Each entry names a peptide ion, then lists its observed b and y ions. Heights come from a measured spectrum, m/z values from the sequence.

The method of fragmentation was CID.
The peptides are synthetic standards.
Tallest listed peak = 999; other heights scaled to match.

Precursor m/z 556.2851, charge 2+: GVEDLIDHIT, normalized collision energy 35
233.150 50 y2
286.140 40 b3
356.205 10 y6^2+
370.208 80 y3
401.167 50 b4
440.214 250 b8^2+
478.240 290 y8^2+
485.235 509 y4
496.756 430 b9^2+
514.251 450 b5
527.774 250 y9^2+
598.320 559 y5
627.335 310 b6
711.404 100 y6
742.362 70 b7
826.430 250 y7
879.421 679 b8
955.473 280 y8
992.505 999 b9

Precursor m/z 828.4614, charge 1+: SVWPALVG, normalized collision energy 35
456.282 350 y5
541.277 40 b5
642.361 170 y6
654.361 460 b6
753.429 999 b7

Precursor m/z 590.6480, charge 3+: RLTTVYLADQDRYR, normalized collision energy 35
175.119 90 y1
236.648 10 b4^2+
247.645 999 y3^2+
286.182 10 b5^2+
305.159 40 y4^2+
338.182 190 y2
367.713 10 b6^2+
369.188 939 y5^2+
371.240 10 b3
424.255 50 b7^2+
426.702 130 y6^2+
459.774 50 b8^2+
462.220 60 y7^2+
472.288 40 b4
494.283 150 y3
517.287 30 b9^2+
518.762 160 y8^2+
571.356 539 b5
581.317 430 b10^2+
600.294 30 y9^2+
609.310 30 y4
638.830 50 b11^2+
649.828 130 y10^2+
700.352 50 y11^2+
716.881 300 b12^2+
734.420 609 b6
737.369 60 y5
750.876 320 y12^2+
798.412 170 b13^2+
807.418 699 y13^2+
847.504 210 b7
852.396 40 y6
918.541 90 b8
923.433 30 y7
1033.568 699 b9
1036.517 30 y8
1161.626 20 b10
1199.580 10 y9
1276.653 340 b11